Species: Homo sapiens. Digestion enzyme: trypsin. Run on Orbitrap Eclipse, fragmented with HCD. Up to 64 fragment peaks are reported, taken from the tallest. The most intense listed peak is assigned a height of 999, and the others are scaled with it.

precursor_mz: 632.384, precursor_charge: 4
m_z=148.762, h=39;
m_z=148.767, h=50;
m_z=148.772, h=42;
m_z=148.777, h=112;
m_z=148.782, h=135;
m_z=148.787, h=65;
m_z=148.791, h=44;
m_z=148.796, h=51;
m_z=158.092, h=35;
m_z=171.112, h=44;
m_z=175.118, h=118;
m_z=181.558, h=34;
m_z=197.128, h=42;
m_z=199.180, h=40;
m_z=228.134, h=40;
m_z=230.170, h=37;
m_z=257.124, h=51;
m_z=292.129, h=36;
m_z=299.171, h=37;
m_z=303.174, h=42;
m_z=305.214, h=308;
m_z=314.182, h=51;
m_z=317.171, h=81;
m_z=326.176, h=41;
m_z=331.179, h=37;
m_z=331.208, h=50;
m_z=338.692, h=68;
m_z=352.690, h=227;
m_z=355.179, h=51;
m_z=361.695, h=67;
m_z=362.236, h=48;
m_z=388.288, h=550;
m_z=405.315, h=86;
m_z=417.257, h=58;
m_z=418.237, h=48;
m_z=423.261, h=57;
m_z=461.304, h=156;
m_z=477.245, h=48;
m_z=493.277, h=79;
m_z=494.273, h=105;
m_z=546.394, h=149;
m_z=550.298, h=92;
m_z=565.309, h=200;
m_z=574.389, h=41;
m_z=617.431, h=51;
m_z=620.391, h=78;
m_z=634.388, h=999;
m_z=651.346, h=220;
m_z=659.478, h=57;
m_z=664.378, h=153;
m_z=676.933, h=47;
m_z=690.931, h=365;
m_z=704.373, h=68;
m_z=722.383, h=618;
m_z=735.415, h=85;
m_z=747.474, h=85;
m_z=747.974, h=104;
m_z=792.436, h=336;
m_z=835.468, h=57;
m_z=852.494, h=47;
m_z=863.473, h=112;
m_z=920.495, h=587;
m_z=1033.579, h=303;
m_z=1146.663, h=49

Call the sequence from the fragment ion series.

With m/z 632.384 and charge 4+, the precursor has a neutral mass of 2525.507 Da.

y ions, from the C-terminus, starting at water plus a proton (19.018):
y1 175.118: +156.100 = R
y? 331.208: +156.090 = a gap that fits R, or G + V (order open)
y? 494.273: +163.065 = Y
y? 565.309: +71.036 = A
y? 664.378: +99.069 = V
y? 735.415: +71.037 = A
y? 792.436: +57.021 = G
y? 863.473: +71.037 = A
y? 920.495: +57.022 = G
y? 1033.579: +113.084 = L/I
y? 1146.663: +113.084 = L/I
Beyond the last y ion, up to the whole peptide (MH+): 1379.85 = a gap that this step does not resolve

Here is the b series, read from the N-terminus and starting from a proton (1.007):
b1 362.236: +361.229 = G with the terminal +304.21
b2 493.277: +131.041 = M
b3 550.298: +57.021 = G
b4 651.346: +101.048 = T
b5 722.383: +71.037 = A
b6 835.468: +113.085 = L/I

The complement of y 1146.663 lies 545.39 from b 835.468: a gap that fits K(+304.21) + L/I (order open)

From these steps alone: [TMTpro]-GMGTAL[545.39]LLGAGAVAY[156.090]R. Any L could be I.

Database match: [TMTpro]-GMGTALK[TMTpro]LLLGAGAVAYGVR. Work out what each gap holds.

545.39 Da is K[TMTpro]L, whose residues add up to 545.386.
156.090 Da is GV, whose residues add up to 156.090.
Total: 2525.501 Da calculated, 2525.507 Da from the precursor.

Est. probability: 0.99
Interpreted peaks: 158.092 y1-NH3, 171.112 int. LG, 175.118 y1, 228.134 int. GAV, 257.124 int. GAGA, 292.129 int. AYG, 299.171 int. LGAG, 305.214 tag ion, 314.182 y3-NH3, 331.208 y3, 362.236 b1, 477.245 y4-NH3, 493.277 b2, 494.273 y4, 546.394 int. LK[TMTpro], 550.298 b3, 565.309 y5, 617.431 int. ALK[TMTpro], 634.388 b7^2, 651.346 b4, 659.478 int. LK[TMTpro]L, 664.378 y6, 690.931 b8^2, 704.373 b5-H2O, 722.383 b5, 735.415 y7, 747.474 b9^2, 747.974 b9^2 M+1, 792.436 y8, 835.468 b6, 863.473 y9, 920.495 y10, 1033.579 y11, 1146.663 y12